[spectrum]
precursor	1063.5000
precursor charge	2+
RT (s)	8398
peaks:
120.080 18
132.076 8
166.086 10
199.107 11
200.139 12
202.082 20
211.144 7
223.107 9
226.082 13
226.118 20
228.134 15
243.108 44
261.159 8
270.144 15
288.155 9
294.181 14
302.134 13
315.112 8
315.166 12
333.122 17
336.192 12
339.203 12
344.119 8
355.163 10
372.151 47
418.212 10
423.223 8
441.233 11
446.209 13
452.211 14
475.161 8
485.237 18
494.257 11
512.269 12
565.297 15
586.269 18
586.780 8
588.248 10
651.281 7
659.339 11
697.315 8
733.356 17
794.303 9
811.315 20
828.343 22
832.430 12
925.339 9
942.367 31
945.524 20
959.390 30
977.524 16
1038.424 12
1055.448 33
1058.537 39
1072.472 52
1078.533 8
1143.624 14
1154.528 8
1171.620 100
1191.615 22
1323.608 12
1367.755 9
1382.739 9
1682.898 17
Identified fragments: y1 +F at 166.09 | y2 +G at 223.11 | y3 +L at 336.19 | b2 +NQ at 243.11 | b3 +E at 372.15 | b4 +L at 485.24 | b7 +NND at 828.34 | b8 +M at 959.39 | b9 +I at 1072.47 | y6-NH3 at 651.28 | b2-NH3 at 226.08 | b7-NH3 at 811.32 | b8-NH3 at 942.37 | b9-NH3 at 1055.45 | VST-H2O internal at 270.14 | VST internal at 288.16 | MSN-H2O internal at 315.11 | SNL internal at 315.17 | MSN internal at 333.12 | NND internal at 344.12 | MSNL internal at 446.21 | NNDM internal at 475.16 | immonium F at 120.08
Peptide candidates:
1. NQELNNDMIVSTVMSNLGF (near certain)
Chemical formula: C89H144N24O32S2
Monoisotopic mass: 2124.9820 Da
Error: +1.6 ppm
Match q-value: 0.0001
Specificity: one end was not made by the enzyme
Order not fixed by the main ion series: N1-Q2, N5-D7, V10-N16

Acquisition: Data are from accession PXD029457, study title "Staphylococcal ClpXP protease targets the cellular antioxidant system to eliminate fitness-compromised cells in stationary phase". Source species: Staphylococcus aureus. The proteins were cleaved with trypsin. MS instrument: Orbitrap Fusion Lumos.